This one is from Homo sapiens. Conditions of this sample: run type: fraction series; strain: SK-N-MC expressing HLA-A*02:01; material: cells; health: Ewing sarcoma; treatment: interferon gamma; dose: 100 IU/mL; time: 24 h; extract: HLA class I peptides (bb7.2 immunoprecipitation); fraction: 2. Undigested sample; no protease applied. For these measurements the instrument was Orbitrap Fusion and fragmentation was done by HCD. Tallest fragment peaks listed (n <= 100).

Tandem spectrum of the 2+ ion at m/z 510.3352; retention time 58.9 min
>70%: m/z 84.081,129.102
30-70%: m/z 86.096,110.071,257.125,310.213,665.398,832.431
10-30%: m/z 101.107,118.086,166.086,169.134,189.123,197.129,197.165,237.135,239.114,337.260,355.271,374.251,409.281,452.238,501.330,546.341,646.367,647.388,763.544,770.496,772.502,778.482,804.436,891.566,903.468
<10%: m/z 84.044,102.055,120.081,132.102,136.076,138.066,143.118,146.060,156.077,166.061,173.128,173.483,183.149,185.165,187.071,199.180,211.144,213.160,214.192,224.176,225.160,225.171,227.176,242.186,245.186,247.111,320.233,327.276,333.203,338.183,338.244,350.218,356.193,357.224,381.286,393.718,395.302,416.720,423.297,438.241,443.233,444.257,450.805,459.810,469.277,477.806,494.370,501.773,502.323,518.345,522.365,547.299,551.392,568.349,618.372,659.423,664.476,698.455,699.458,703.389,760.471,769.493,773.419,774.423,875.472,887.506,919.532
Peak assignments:
84.08  K-17 immonium
110.07  H immonium
665.40  y6
257.13  y2
86.10  L/I immonium
310.21  int LPV
239.11  y2-18
778.48  y7
355.27  b3
501.33  p-18^2
763.54  b7
337.26  b3-18
409.28  int PVLV
891.57  y8
101.11  a1
546.34  int PVLVH
647.39  y6-18
450.81  b8^2
224.18  b2-18
242.19  b2
356.19  y3
469.28  y4
225.16  b2-17
338.24  b3-17
423.30  int LLPV
338.18  y3-18
327.28  a3
333.20  y6^2
664.48  b6
760.47  y7-18
214.19  a2
350.22  int LVH
102.06  y1-18
568.35  y5
551.39  b5
Sequence: KLLPVLVHT (prob. 99%)
Monoisotopic mass: 1018.6539 Da
Error: +1.9 ppm
Bond coverage: 8 of 8
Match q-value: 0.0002
Measured neutral mass: 1018.656 Da